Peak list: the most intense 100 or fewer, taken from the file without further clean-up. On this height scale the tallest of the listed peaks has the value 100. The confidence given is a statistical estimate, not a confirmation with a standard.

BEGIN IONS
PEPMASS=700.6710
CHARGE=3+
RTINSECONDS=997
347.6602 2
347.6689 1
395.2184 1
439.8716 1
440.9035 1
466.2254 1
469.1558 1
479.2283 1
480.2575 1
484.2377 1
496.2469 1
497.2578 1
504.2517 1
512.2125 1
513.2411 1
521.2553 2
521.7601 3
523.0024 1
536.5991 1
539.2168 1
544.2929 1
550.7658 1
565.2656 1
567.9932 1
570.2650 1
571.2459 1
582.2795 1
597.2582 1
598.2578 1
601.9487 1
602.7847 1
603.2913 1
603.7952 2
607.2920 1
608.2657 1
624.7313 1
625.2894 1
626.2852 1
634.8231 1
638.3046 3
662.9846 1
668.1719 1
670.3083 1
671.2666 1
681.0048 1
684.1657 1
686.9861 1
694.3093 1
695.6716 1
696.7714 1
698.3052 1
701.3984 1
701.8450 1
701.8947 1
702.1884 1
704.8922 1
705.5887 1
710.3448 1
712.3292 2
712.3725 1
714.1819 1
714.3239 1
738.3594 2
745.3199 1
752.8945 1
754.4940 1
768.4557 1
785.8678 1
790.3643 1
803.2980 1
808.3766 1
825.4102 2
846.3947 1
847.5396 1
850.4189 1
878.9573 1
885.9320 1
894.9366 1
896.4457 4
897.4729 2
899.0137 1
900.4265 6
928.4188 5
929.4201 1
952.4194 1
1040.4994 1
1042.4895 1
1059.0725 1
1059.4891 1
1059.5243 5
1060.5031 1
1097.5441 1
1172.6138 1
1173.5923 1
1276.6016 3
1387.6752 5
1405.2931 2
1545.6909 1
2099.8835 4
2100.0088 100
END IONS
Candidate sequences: {"(carb)-RHEMPPHIYAISESAYR": "very low, 30%"}
Measured neutral mass: 2098.991 Da
Identified fragments: 2100.0088: p; 900.4265: a7; 1059.5243: y9; 928.4188: b7; 896.4457: y8; 638.3046: b10^2; 825.4102: y7; 712.3292: y6; 347.6602: b5^2; 521.2553: b8^2; 738.3594: b12^2; 603.2913: b9^2 isotope; 602.7847: b9^2; 496.2469: y4; 597.2582: b4; 694.3093: b5; 608.2657: y5-NH3; 479.2283: y4-NH3; 846.3947: b14^2; 808.3766: y7-NH3; 929.4201: b7 isotope; 1042.4895: y9-NH3; 607.2920: y5-H2O; 625.2894: y5

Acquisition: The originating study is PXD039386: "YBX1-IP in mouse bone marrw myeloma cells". Sample species: Mus musculus. Experimental condition: material: bone marrow myeloma cells; treatment: immunoprecipitation with anti-YBX1 antibody; extract: YBX1 immunoprecipitate, in-gel trypsin digest. Proteolysis was carried out with trypsin. Run on Q Exactive HF, fragmented with CID.